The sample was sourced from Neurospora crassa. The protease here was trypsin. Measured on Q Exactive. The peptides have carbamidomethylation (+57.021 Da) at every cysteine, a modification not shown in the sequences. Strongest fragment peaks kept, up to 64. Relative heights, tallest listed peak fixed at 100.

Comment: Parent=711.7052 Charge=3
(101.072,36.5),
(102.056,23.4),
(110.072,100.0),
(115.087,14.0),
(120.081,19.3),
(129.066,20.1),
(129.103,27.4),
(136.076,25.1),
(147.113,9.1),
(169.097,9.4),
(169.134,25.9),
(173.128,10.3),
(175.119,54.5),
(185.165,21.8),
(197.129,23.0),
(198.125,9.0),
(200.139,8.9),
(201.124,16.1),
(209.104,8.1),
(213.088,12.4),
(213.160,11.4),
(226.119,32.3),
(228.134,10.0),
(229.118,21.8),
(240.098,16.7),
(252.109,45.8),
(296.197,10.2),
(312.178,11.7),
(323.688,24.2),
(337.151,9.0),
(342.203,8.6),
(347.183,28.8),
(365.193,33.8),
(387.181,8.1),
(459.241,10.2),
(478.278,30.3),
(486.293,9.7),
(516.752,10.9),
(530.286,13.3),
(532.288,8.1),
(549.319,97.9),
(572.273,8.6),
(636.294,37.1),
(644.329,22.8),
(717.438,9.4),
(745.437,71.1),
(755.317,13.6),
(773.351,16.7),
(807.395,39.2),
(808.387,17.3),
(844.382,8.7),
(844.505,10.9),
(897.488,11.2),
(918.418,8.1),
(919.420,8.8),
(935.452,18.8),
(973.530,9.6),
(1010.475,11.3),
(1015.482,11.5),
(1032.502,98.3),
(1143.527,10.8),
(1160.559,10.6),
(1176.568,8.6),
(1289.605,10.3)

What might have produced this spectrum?
HNLIAPVVEQPQYNAFHR
Certainty: 99%

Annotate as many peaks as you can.
imm(H) 110.072; y8 1032.502; b5 549.319; b7 745.437; y1 175.119; b2 252.109; y6 807.395; y10-18(2+) 636.294; imm(Q) 101.072; b3 365.193; internal-QP 226.119; b4 478.278; b3-18 347.183; internal-PV-28 169.134; imm(Y) 136.076; b6(2+) 323.688; imm(E) 102.056; internal-PV 197.129; y5 644.329; internal-VE 229.118; imm(F) 120.081; y7 935.452; internal-VE-28 201.124; y4 530.286; y2 312.178; y8-17 1015.482; b8 844.505; y8(2+) 516.752; y9-17 1143.527; y9 1160.559; y10 1289.605; internal-PVV 296.197; y3 459.241; internal-NL 228.134; a7 717.438; internal-AP 169.097; internal-QP-28 198.125; internal-NL-28 200.139; y7-17 isotope 919.420; y9-17(2+) 572.273; b5-17 532.288; y7-17 918.418

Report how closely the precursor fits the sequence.
Error +1.0 ppm vs. calculated m/z 711.7045.